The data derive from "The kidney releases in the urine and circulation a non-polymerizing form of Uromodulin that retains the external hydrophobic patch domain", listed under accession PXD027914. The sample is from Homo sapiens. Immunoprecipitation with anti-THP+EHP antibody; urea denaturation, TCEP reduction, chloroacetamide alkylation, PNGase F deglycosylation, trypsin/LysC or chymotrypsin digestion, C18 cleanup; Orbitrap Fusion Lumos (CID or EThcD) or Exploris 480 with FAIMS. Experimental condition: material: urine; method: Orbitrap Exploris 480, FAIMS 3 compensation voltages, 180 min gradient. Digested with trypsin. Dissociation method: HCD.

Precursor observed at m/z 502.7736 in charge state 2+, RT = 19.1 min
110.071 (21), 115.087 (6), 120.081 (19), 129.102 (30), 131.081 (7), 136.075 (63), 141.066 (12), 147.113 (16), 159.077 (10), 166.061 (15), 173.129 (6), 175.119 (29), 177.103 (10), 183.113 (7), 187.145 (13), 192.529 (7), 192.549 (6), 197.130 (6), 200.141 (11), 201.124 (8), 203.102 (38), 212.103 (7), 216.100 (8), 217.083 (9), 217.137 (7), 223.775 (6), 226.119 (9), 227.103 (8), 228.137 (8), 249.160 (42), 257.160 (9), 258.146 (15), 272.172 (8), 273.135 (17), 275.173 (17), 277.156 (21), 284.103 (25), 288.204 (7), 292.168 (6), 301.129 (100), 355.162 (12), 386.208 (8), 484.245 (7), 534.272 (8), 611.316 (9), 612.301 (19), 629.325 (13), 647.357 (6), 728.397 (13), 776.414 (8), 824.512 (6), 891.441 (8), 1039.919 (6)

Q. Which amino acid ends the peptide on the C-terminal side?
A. K, that is, lysine.

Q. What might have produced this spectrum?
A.
  IYVQPEQK (0.99)

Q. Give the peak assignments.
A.
mz,ion
147.11,y1
275.17,y2
629.33,y5
728.40,y6
277.16,b2
129.10,y1-H2O
257.16,y2-H2O
258.15,y2-NH3
386.21,y3-H2O
484.25,y4-NH3
611.32,y5-H2O
612.30,y5-NH3
249.16,a2
355.16,internal QPE
136.08,Y immonium

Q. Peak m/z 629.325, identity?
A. The ion at m/z 629.325 is y5, corresponding to the last 5 residues (QPEQK), charge 1+.

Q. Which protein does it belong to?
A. Glutamyl aminopeptidase (ENPEP, Q07075), residues 309 to 316.

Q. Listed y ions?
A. y1, y2, y5 and y6.

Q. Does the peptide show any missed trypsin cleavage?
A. No site was missed.